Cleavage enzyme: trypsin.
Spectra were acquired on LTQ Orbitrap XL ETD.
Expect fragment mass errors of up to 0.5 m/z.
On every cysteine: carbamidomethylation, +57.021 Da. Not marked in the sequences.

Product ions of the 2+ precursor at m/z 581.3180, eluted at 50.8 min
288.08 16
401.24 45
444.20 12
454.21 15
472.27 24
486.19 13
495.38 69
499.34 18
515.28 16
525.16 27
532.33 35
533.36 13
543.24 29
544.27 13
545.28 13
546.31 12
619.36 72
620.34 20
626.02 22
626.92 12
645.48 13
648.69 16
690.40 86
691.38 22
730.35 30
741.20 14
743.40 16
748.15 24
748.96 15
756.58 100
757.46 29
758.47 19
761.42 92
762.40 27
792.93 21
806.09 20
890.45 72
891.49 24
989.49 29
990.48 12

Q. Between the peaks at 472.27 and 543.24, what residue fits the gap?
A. The peaks are 70.97 apart, matching alanine (A) with residue mass 71.04.

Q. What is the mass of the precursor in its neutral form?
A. Taking the proton mass 1.00728 off the m/z and then multiplying by 2 gives 1160.621 Da.

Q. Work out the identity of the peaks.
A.
- 288.08: y2
- 532.33: y4
- 619.36: y5
- 690.40: y6
- 761.42: y7
- 890.45: y8
- 989.49: y9
- 495.38: y9++
- 472.27: b5
- 543.24: b6
- 454.21: b5-H2O
- 444.20: a5
- 401.24: y3 or b4
- 515.28: y4-NH3 or a6
- 743.40: y7-H2O or b8-H2O
- 533.36: y4 M+1
- 544.27: b6 M+1
- 620.34: y5 M+1
- 691.38: y6 M+1
- 762.40: y7 M+1
- 891.49: y8 M+1
- 990.48: y9 M+1

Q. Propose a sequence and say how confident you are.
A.
* TAVEAASMILR, probability 99%

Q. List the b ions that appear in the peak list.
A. b5 and b6.

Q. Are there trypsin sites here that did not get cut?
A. Count: 0.

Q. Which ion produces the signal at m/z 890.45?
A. The m/z 890.45 peak is y8, meaning the last 8 residues (EAASMILR), charge 1+.